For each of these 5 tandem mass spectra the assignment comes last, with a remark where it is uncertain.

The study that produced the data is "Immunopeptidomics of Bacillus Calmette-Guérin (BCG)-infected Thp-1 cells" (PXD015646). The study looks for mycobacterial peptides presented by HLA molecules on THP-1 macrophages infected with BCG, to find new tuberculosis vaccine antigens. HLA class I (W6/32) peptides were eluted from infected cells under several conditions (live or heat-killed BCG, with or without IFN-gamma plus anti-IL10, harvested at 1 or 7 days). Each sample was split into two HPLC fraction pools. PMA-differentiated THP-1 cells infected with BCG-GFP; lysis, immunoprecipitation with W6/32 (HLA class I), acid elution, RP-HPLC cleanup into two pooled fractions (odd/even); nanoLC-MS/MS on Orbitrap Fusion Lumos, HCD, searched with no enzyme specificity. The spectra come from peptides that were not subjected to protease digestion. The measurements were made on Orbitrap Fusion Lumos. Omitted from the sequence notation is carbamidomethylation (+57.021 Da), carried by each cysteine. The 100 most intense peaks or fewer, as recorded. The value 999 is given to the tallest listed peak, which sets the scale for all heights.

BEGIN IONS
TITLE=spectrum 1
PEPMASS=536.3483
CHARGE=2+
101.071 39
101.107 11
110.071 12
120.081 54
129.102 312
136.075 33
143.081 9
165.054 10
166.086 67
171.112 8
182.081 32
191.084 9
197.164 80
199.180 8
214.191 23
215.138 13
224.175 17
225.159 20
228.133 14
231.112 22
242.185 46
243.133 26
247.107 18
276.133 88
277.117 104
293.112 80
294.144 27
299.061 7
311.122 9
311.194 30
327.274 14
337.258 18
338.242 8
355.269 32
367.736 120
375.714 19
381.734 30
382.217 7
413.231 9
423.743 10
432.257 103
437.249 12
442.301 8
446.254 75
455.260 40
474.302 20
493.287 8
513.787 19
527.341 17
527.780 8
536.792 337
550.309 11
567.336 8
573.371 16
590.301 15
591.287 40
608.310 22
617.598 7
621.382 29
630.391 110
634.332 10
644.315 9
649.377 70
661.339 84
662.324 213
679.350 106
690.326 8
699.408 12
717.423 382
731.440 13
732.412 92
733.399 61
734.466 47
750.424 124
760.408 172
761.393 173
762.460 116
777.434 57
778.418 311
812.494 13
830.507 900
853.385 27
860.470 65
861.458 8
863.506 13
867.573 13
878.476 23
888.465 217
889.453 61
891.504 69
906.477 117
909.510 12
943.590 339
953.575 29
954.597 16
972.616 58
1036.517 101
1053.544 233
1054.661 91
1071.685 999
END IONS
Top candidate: KILSGVIRSV - very high
Elemental formula: C48H90N14O13
Share of listed intensity explained: 39%
Backbone bonds with an ion: 8 of 9
Stretches of unproven order: I7-R8
Explained peaks: 101.107 a(1), 214.191 a(2), 224.175 b(2)-H2O, 225.159 b(2)-NH3, 242.185 b(2), 327.274 a(3), 337.258 b(3)-H2O, 338.242 b(3)-NH3, 355.269 b(3), 442.301 b(4), 474.302 y(4), 527.341 precursor-H2O²⁺, 573.371 y(5), 630.391 y(6), 699.408 y(7)-H2O, 717.423 y(7), 812.494 y(8)-H2O, 830.507 y(8), 867.573 b(8), 943.590 y(9), 954.597 b(9), 1071.685 precursor

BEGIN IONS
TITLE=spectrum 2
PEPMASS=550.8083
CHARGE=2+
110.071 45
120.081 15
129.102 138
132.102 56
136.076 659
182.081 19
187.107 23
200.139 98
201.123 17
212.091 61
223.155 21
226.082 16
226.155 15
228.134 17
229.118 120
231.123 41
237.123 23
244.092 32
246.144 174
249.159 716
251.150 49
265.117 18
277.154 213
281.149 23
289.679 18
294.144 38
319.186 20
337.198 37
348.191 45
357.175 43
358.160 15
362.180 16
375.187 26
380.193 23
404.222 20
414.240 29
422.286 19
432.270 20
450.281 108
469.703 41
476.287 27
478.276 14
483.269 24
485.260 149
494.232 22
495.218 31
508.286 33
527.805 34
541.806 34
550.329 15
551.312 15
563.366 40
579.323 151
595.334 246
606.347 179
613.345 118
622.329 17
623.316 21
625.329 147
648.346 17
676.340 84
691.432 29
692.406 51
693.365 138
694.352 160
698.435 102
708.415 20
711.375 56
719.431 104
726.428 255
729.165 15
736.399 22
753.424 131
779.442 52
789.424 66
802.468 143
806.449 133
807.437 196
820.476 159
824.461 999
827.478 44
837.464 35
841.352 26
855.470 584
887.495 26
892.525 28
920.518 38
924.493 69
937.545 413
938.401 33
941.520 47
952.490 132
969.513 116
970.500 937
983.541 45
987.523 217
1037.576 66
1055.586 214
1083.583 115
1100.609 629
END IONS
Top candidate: YLAKHIENI - very high
Elemental formula: C51H81N13O14
Share of listed intensity explained: 65%
Backbone bonds with an ion: 8 of 8
Stretches of unproven order: none
Explained peaks: 110.071 imm(H), 132.102 y(1), 136.076 imm(Y), 200.139 AK internal, 223.155 HI-CO internal, 226.082 EN-H2O internal, 228.134 y(2)-H2O, 229.118 y(2)-NH3, 244.092 EN internal, 246.144 y(2), 249.159 a(2), 251.150 HI internal, 277.154 b(2), 337.198 AKH internal, 348.191 b(3), 357.175 y(3)-H2O, 358.160 y(3)-NH3, 362.180 HIE-H2O internal, 375.187 y(3), 380.193 HIE internal, 404.222 y(7)-NH3²⁺, 450.281 LAKH internal, 476.287 b(4), 485.260 b(8)²⁺, 494.232 HIEN internal, 508.286 KHIE internal, 541.806 precursor-H2O²⁺, 595.334 b(5)-H2O, 613.345 b(5), 625.329 y(5), 698.435 a(6), 708.415 b(6)-H2O, 726.428 b(6), 736.399 y(6)-NH3, 753.424 y(6), 806.449 y(7)-H2O, 807.437 y(7)-NH3, 824.461 y(7), 827.478 a(7), 837.464 b(7)-H2O, 855.470 b(7), 920.518 y(8)-NH3, 937.545 y(8), 941.520 a(8), 952.490 b(8)-NH3, 969.513 b(8), 1100.609 precursor

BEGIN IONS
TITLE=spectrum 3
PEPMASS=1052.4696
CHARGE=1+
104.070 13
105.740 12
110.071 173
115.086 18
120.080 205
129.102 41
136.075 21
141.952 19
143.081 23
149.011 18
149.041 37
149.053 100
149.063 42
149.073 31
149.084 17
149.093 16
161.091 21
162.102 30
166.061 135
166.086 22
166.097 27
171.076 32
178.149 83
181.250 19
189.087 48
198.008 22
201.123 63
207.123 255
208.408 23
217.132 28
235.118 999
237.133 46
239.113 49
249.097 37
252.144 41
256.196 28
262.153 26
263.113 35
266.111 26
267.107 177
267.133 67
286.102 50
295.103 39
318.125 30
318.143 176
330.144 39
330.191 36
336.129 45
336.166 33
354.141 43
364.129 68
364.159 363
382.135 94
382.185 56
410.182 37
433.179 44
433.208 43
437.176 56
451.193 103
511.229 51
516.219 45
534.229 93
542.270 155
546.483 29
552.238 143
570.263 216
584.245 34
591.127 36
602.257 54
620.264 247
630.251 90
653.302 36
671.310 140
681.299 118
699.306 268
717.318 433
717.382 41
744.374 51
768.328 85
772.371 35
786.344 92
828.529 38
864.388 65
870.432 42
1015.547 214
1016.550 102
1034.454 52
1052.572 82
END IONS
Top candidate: TSFPHESTF - very high
Elemental formula: C48H65N11O16
Share of listed intensity explained: 44%
Backbone bonds with an ion: 7 of 8
Stretches of unproven order: T1-S2
Explained peaks: 110.071 imm(H), 120.080 imm(F), 161.091 a(2), 166.086 y(1), 189.087 b(2), 267.133 y(2), 336.129 HES-H2O internal, 354.141 HES internal, 364.159 PHE internal, 382.185 FPH internal, 433.208 b(4), 451.193 PHES internal, 511.229 FPHE internal, 542.270 a(5), 552.238 PHEST internal, 570.263 b(5), 602.257 y(5)-H2O, 620.264 y(5), 671.310 a(6), 681.299 b(6)-H2O, 699.306 b(6), 717.318 y(6), 768.328 b(7)-H2O, 786.344 b(7), 864.388 y(7), 1034.454 precursor-H2O

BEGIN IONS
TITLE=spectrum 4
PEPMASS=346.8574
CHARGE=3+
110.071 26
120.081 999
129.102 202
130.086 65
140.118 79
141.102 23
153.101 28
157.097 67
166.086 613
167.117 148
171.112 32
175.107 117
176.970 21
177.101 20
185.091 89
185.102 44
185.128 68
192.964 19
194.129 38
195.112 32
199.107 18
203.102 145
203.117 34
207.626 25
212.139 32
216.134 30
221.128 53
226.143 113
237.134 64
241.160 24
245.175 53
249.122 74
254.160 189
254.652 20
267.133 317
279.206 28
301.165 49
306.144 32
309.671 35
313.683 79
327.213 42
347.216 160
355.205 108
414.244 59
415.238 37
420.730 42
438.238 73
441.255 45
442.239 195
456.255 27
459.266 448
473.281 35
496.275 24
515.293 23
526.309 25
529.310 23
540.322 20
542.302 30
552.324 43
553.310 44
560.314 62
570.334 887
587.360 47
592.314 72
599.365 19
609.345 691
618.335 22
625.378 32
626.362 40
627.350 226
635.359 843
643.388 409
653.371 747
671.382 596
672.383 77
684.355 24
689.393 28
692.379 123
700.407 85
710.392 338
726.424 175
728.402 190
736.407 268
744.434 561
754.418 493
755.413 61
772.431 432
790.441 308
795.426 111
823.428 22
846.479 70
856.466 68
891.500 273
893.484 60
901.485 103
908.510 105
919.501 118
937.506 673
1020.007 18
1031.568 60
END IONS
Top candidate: TPRTSKTTF - very high
Elemental formula: C45H75N13O15
Share of listed intensity explained: 50%
Backbone bonds with an ion: 8 of 8
Stretches of unproven order: none
Explained peaks: 120.081 imm(F), 166.086 y(1), 171.112 a(2), 199.107 b(2), 249.122 y(2)-H2O, 267.133 y(2), 327.213 a(3), 355.205 b(3), 420.730 y(7)²⁺, 442.239 PRTS internal, 456.255 b(4), 473.281 RTSK internal, 496.275 y(4), 570.334 PRTSK internal, 643.388 a(6), 653.371 b(6)-H2O, 671.382 b(6), 672.383 b(6) isotope, 684.355 y(6), 744.434 a(7), 754.418 b(7)-H2O, 772.431 b(7), 823.428 y(7)-NH3, 919.501 y(8)-H2O, 937.506 y(8)

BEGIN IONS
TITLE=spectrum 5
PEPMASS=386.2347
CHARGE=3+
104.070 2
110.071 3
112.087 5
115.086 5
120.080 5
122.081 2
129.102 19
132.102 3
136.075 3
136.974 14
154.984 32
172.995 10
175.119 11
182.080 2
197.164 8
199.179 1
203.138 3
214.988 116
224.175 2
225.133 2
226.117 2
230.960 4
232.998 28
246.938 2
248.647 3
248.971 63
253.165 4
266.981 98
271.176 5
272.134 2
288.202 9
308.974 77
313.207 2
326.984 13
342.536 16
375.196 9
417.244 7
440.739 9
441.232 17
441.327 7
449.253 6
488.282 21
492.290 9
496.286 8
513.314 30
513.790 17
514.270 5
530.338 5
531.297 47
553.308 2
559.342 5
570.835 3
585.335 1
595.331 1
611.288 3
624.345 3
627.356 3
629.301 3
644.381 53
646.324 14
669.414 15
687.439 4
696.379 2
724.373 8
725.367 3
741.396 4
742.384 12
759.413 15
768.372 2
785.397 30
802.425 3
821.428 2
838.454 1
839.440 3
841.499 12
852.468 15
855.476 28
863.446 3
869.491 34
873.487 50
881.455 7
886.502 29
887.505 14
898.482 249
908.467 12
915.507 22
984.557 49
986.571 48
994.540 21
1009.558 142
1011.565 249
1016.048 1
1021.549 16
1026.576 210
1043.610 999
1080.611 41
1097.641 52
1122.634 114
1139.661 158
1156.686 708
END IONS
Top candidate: none found